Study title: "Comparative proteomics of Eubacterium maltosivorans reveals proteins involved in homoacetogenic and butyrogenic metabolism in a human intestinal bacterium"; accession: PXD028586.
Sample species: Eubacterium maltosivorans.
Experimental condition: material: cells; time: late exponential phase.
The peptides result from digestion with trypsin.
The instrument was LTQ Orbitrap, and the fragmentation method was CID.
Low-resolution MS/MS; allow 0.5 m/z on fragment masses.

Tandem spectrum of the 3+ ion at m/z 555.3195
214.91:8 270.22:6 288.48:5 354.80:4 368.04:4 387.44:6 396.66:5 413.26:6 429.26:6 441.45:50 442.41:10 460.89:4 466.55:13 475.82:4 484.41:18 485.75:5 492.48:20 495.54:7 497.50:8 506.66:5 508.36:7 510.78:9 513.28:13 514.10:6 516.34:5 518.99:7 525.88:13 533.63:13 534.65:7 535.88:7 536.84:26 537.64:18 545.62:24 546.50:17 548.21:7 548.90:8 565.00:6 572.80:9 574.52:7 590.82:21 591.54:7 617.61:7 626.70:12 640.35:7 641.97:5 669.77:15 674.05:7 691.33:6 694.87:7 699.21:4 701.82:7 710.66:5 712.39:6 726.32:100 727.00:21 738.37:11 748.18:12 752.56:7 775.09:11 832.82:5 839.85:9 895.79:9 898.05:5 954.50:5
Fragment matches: 484.41: y4, 626.70: y11^2, 726.32: y13^2, 413.26: b4, 590.82: b11^2, 640.35: b12^2, 775.09: b14^2
Best candidate: LVAEGKEPENIVIRP (high)
Modifications: none | Precursor mass error: +3.7 ppm | Matched intensity: 24% | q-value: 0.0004 | Protein: GyaR protein (CPZ25_000475, A0A4P9C3D0) | Position in protein: 315-329 | Order not fixed by the main ion series: L1-V2, A3-E4, G5-I11, I13-R14